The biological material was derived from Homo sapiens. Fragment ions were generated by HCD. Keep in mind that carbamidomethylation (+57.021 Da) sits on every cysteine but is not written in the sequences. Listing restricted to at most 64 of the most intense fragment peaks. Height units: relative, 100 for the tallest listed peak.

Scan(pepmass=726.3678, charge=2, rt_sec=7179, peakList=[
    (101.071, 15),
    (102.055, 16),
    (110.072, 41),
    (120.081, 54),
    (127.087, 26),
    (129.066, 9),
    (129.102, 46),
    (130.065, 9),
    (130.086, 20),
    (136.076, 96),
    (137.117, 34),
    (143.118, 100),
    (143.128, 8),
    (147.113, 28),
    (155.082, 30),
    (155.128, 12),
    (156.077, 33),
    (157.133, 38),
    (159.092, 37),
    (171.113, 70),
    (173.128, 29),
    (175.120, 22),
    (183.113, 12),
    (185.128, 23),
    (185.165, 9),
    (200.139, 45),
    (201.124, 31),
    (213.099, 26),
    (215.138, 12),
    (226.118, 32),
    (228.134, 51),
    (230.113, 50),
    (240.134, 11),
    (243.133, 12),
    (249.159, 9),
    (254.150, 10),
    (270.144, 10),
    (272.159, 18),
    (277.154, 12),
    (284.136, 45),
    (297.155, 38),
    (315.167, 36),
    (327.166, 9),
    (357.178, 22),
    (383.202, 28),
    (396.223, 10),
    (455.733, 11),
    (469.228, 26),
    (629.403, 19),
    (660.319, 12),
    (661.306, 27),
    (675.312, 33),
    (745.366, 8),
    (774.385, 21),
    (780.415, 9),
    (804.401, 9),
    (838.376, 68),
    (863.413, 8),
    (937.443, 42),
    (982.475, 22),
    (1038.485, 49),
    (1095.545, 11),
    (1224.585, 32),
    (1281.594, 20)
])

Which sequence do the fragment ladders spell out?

The precursor m/z of 726.3678 at charge 2+ translates to a neutral mass of 1450.721 Da.

The y-ion series, read from the C-terminus, with a start of 19.018 (water plus a proton):
y1 156.077: +137.059 = H
y2 213.099: +57.022 = G
y3 284.136: +71.037 = A
y4 383.202: +99.066 = V
y6 675.312: +292.110 = a mass that would fit E + Y
y7 838.376: +163.064 = Y
y8 937.443: +99.067 = V
y9 1038.485: +101.042 = T
y11 1224.585: +186.100 = a mass that would fit S + V
What remains between the final y ion and the whole peptide (MH+)? 227.14 = a mass that would fit A + R, or L/I + N, or Q + V

Series: b; read from: N-terminus; start: a proton (1.007):
b2 171.113: +170.106 = a mass that would fit A + V, or G + L/I
b3 228.134: +57.021 = G
b4 315.167: +87.033 = S

The complement of y 1038.485 lies 99.08 from b 315.167: V

That gives [170.106 Da]GSVTVY[292.110 Da]VAGH; these steps do not settle the rest.

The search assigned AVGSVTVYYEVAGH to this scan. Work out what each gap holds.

Gap 170.106 -> AV (170.106)
Gap 292.110 -> YE (292.106)
Its calculated mass is 1450.709 Da, and the precursor gives 1450.721.

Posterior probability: 0.99
Labelled peaks: 156.077 y1, 213.099 y2, 284.136 y3, 383.202 y4, 675.312 y6, 838.376 y7, 937.443 y8, 469.228 y8(2+), 1038.485 y9, 1224.585 y11, 171.113 b2, 228.134 b3, 315.167 b4, 297.155 b4-H2O, 396.223 b5-H2O, 143.118 a2, 200.139 a3, 101.071 internal AG-CO, 129.066 internal AG, 173.128 internal VT-CO, 183.113 internal VT-H2O, 201.124 internal VT, 357.178 internal EVAG, 102.055 immonium E, 110.072 immonium H, 136.076 immonium Y